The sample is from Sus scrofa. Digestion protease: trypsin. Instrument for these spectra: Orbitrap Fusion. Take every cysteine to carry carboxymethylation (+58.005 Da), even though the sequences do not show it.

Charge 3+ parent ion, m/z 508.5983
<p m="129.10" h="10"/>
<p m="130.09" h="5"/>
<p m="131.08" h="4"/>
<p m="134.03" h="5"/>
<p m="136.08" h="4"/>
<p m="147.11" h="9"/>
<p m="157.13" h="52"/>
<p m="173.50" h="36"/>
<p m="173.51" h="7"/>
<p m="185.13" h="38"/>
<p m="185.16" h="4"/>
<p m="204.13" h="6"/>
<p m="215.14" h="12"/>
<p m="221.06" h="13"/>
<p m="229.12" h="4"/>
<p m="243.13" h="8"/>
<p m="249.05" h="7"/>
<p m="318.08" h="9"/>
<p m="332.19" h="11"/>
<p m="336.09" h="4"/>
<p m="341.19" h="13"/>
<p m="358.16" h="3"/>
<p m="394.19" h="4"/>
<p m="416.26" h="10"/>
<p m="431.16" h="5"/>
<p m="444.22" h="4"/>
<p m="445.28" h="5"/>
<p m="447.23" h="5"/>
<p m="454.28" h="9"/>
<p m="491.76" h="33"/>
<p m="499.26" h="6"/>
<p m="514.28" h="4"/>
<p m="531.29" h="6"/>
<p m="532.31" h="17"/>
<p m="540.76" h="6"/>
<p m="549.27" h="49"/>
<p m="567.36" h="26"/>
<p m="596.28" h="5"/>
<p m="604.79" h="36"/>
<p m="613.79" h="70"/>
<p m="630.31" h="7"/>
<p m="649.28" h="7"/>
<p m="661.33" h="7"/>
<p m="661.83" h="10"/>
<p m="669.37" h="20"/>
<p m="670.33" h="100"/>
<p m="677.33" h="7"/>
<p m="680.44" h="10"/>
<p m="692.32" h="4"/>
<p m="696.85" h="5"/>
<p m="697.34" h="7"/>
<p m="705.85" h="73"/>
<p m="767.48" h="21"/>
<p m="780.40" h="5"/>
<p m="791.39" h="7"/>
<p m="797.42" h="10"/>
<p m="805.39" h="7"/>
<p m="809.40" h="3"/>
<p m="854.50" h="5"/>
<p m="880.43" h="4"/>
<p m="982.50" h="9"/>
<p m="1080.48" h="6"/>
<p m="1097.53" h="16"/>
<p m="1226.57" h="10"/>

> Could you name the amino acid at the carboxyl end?
That is lysine (K).

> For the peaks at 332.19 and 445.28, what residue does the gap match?
Taking the difference yields 113.09, in agreement with leucine or isoleucine (L/I), residue mass 113.08.

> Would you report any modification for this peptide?
Nope.

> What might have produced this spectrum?
IAIEDGQQHSLGGAK
Confidence in the match: very high
Alternatives: -

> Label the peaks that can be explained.
147.11 (y1), 332.19 (y4), 445.28 (y5), 532.31 (y6), 669.37 (y7), 797.42 (y8), 982.50 (y10), 491.76 (y10++), 1097.53 (y11), 549.27 (y11++), 1226.57 (y12), 613.79 (y12++), 670.33 (y13++), 447.23 (y13+++), 705.85 (y14++), 185.13 (b2), 129.10 (y1-H2O), 130.09 (y1-NH3), 780.40 (y8-NH3), 540.76 (y11-NH3++), 604.79 (y12-H2O++), 661.33 (y13-H2O++), 661.83 (y13-NH3++), 696.85 (y14-H2O++), 697.34 (y14-NH3++), 157.13 (a2), 215.14 (int(IE-CO)), 243.13 (int(IE))